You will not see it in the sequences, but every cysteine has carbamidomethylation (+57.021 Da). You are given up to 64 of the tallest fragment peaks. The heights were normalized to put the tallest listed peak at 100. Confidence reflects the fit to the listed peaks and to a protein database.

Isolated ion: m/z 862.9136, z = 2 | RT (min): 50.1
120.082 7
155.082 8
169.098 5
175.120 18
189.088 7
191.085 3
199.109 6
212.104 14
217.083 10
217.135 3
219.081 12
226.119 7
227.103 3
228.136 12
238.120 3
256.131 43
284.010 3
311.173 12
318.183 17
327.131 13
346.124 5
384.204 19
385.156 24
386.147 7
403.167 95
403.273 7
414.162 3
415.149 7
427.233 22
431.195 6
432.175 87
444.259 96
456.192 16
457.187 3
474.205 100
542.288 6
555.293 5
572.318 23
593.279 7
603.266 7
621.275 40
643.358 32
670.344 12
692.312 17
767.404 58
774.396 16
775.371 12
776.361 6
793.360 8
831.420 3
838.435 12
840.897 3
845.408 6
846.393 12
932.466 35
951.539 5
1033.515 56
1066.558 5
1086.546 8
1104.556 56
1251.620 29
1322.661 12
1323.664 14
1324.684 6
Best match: [+43.0058]-N[+0.9840]LMAFATASMAQPATR
P(correct): 99%
Lower-ranked matches: n/a
Calculated mass: 1723.8022 Da | Precursor mass error: +6.1 ppm | Cleavages seen: 10 of 15 | Protein match: Ribonuclease P protein subunit p25 (RPP25, Q9BUL9) | Location: 48-63 | Organism: Homo sapiens | Measured neutral mass: 1723.813 Da | Order not fixed by the main ion series: N1-M3, A8-S9, P13-T15
Fragment ions:
mz,ion
120.082,immonium F
169.098,int. PA
175.120,y1
191.085,int. SM-CO
219.081,int. SM
226.119,int. QP
385.156,b3-H2O
403.167,b3
427.233,y4-NH3
444.259,y4
456.192,b4-H2O
474.205,b4
555.293,y5-NH3
572.318,y5
593.279,a5
603.266,b5-H2O
621.275,b5
643.358,y6
692.312,b6
774.396,y7
793.360,b7
846.393,b8-H2O
932.466,y9
1033.515,y10
1086.546,y11-H2O
1104.556,y11
1251.620,y12
1322.661,y13
1323.664,y13 iso1

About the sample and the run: Taxon: Homo sapiens. Protein cleavage by trypsin. Tandem mass spectra were obtained by HCD.